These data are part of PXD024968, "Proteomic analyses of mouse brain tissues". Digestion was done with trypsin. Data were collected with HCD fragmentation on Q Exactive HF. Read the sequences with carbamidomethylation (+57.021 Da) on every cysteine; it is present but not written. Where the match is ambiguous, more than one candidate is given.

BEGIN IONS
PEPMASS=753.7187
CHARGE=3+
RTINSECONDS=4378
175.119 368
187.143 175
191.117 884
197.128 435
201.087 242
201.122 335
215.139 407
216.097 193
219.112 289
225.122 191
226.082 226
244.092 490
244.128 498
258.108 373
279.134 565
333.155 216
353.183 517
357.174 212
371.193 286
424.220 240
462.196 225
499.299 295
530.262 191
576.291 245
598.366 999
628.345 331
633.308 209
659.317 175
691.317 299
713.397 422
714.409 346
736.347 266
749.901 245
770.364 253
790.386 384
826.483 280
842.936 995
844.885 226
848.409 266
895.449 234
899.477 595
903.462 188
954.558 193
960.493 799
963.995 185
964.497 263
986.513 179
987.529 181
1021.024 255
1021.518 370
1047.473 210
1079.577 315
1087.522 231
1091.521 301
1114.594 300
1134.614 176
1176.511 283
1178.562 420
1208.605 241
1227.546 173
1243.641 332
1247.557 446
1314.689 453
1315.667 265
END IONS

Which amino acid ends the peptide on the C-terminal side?
Q (glutamine).

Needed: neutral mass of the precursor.
Subtract 1.00728 from the m/z and multiply the result by 3: 2258.134 Da.

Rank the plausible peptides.
AFNELGEALAECKLDVRVPQ
Confidence in the match: 0.99

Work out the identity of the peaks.
a2 = 191.117; b2 = 219.112; y2 = 244.128; int GEA = 258.108; b3 = 333.155; int NEL = 357.174; b4 = 462.196; y4 = 499.299; y5 = 598.366; y6 = 713.397; y13++ = 749.901; y7 = 826.483; y15++ = 842.936; y16++ = 899.477; y8 = 954.558; y17++ = 963.995; y17++ M+1 = 964.497; y18++ = 1021.024; y18++ M+1 = 1021.518; y9 = 1114.594; y10 = 1243.641; y11 = 1314.689
Probable co-eluting peptide: ELQAMAEQLAENYHNTWGR, 3+, precursor 754.35. Ions: y1 = 175.119; b3 = 371.193; y5 = 633.308; y6 = 770.364; y8 = 1047.473; y9 = 1176.511; y10 = 1247.557